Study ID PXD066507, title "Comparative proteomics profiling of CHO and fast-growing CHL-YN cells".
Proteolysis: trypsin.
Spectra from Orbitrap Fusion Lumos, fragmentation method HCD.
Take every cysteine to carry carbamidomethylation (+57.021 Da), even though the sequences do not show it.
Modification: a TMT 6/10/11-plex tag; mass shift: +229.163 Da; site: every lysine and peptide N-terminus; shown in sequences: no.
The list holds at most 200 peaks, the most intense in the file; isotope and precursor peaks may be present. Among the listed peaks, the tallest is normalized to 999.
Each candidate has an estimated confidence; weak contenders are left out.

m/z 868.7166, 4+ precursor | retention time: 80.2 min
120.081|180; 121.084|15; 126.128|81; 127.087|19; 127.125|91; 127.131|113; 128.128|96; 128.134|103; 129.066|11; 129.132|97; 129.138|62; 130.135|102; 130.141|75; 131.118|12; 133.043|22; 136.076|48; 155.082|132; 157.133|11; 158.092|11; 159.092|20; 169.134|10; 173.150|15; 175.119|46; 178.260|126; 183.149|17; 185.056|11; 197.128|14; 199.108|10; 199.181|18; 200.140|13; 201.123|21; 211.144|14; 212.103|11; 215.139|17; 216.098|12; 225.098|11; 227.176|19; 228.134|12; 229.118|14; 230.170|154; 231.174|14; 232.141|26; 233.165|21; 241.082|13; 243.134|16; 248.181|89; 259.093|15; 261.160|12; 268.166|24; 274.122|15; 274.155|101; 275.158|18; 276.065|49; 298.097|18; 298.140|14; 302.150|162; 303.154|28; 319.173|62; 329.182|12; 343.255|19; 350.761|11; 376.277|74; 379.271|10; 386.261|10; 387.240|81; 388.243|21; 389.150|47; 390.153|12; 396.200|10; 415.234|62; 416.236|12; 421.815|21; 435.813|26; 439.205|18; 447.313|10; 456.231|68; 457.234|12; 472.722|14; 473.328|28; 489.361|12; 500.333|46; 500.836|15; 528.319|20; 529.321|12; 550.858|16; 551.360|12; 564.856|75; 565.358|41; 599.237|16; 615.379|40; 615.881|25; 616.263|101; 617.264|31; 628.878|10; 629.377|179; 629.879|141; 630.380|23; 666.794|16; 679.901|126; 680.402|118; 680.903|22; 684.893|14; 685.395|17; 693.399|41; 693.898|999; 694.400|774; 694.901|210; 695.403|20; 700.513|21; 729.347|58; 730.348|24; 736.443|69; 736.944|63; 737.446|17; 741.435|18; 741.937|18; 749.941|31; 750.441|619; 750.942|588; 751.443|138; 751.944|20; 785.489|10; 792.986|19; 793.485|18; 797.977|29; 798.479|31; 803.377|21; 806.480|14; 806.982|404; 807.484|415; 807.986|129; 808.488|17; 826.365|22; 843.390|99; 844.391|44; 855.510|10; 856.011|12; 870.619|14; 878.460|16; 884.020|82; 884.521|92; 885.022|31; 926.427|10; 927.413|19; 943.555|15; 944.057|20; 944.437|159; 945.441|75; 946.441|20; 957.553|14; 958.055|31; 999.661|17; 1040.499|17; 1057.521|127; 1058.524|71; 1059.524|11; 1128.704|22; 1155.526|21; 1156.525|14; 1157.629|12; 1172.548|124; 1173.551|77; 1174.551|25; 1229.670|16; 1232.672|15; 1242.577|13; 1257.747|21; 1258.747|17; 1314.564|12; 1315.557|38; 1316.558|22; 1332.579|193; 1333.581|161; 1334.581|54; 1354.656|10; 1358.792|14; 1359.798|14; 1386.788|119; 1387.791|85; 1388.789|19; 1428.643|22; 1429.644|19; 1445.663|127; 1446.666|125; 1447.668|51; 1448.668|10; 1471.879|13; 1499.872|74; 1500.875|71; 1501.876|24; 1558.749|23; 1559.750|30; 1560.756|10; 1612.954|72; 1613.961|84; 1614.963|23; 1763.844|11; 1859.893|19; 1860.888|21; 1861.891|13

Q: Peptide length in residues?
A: 26 residues in total.

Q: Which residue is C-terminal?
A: R, arginine.

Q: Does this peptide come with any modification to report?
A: None.

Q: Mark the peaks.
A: 175.119 = y1+ | 232.141 = y2+ | 319.173 = y3+ | 456.231 = y4+ | 616.263 = y5+ | 729.347 = y6+ | 843.390 = y7+ | 944.437 = y8+ | 472.722 = y8++ | 1057.521 = y9+ | 1172.548 = y10+ | 1332.579 = y11+ | 666.794 = y11++ | 1445.663 = y12+ | 1558.749 = y13+ | 1859.893 = y16+ | 343.255 = b1+ | 700.513 = b2+ | 350.761 = b2++ | 379.271 = b3++ | 870.619 = b4+ | 435.813 = b4++ | 999.661 = b5+ | 500.333 = b5++ | 1128.704 = b6+ | 564.856 = b6++ | 1257.747 = b7+ | 629.377 = b7++ | 1386.788 = b8+ | 693.898 = b8++ | 1499.872 = b9+ | 750.441 = b9++ | 1612.954 = b10+ | 806.982 = b10++ | 855.510 = b11++ | 884.020 = b12++ | 957.553 = b13++ | 158.092 = y1-NH3+ | 439.205 = y4-NH3+ | 599.237 = y5-NH3+ | 826.365 = y7-NH3+ | 926.427 = y8-H2O+ | 927.413 = y8-NH3+ | 1040.499 = y9-NH3+ | 1155.526 = y10-NH3+ | 1314.564 = y11-H2O+ | 1315.557 = y11-NH3+ | 1428.643 = y12-NH3+ | 684.893 = b8-H2O++ | 741.435 = b9-H2O++ | 797.977 = b10-H2O++ | 1358.792 = a8+ | 1471.879 = a9+ | 127.087 = internal PG-CO | 155.082 = internal PG | 183.149 = internal LP-CO | 197.128 = internal LT-H2O | 199.181 = internal IL-CO | 200.140 = internal NL-CO | 201.123 = internal DL-CO | 211.144 = internal LP | 215.139 = internal LT | 216.098 = internal TN | 225.098 = internal HS | 227.176 = internal IL | 228.134 = internal NL | 229.118 = internal DL | 233.165 = internal FI-CO | 241.082 = internal EE-H2O | 243.134 = internal IE | 259.093 = internal EE | 261.160 = internal FI | 268.166 = internal LPG | 274.122 = internal LC | 276.065 = internal CD | 298.097 = internal CH | 302.150 = internal PGF | 329.182 = internal LTN | 389.150 = internal LCD | 415.234 = internal LPGF | 528.319 = internal PGFIL | 120.081 = Imm-F | 133.043 = Imm-C(cam) | 230.170 = tag ion | 126.128 = tag reporter | 127.125 = tag reporter | 127.131 = tag reporter | 128.128 = tag reporter | 128.134 = tag reporter | 129.132 = tag reporter | 129.138 = tag reporter | 130.135 = tag reporter | 130.141 = tag reporter | 121.084 = Imm-F M+1 | 231.174 = tag ion M+1 | 303.154 = internal PGF M+1 | 390.153 = internal LCD M+1 | 416.236 = internal LPGF M+1 | 457.234 = y4+ M+1 | 500.836 = b5++ M+1 | 529.321 = internal PGFIL M+1 | 565.358 = b6++ M+1 | 617.264 = y5+ M+1 | 629.879 = b7++ M+1 | 630.380 = b7++ M+2 | 685.395 = b8-H2O++ M+1 | 694.400 = b8++ M+1 | 694.901 = b8++ M+2 | 695.403 = b8++ M+3 | 730.348 = y6+ M+1 | 741.937 = b9-H2O++ M+1 | 750.942 = b9++ M+1 | 751.443 = b9++ M+2 | 751.944 = b9++ M+3 | 798.479 = b10-H2O++ M+1 | 807.484 = b10++ M+1 | 807.986 = b10++ M+2 | 808.488 = b10++ M+3 | 844.391 = y7+ M+1 | 856.011 = b11++ M+1 | 884.521 = b12++ M+1 | 885.022 = b12++ M+2 | 945.441 = y8+ M+1 | 946.441 = y8+ M+2 | 958.055 = b13++ M+1 | 1058.524 = y9+ M+1 | 1059.524 = y9+ M+2 | 1156.525 = y10-NH3+ M+1 | 1173.551 = y10+ M+1 | 1174.551 = y10+ M+2 | 1258.747 = b7+ M+1 | 1316.558 = y11-NH3+ M+1 | 1333.581 = y11+ M+1 | 1334.581 = y11+ M+2 | 1359.798 = a8+ M+1 | 1387.791 = b8+ M+1 | 1388.789 = b8+ M+2 | 1429.644 = y12-NH3+ M+1 | 1446.666 = y12+ M+1 | 1447.668 = y12+ M+2 | 1448.668 = y12+ M+3 | 1500.875 = b9+ M+1 | 1501.876 = b9+ M+2 | 1559.750 = y13+ M+1 | 1560.756 = y13+ M+2 | 1613.961 = b10+ M+1 | 1614.963 = b10+ M+2 | 1860.888 = y16+ M+1 | 1861.891 = y16+ M+2

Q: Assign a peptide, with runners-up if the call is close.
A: LKGIEEEEILPGFILCDLTNLCHSGR
Conf.: 99%

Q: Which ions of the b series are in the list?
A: b1, b2, b3, b4, b5, b6, b7, b8, b9, b10, b11, b12 and b13.

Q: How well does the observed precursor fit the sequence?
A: The calculated m/z equals 868.7150; accordingly, the error equals +1.9 ppm.

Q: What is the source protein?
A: G1 to S phase transition 1 (Gspt1, A0A8C2QF63), residues 500 to 525 (shared; other genes: 1).

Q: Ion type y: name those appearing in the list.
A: y1, y2, y3, y4, y5, y6, y7, y8, y9, y10, y11, y12, y13 and y16.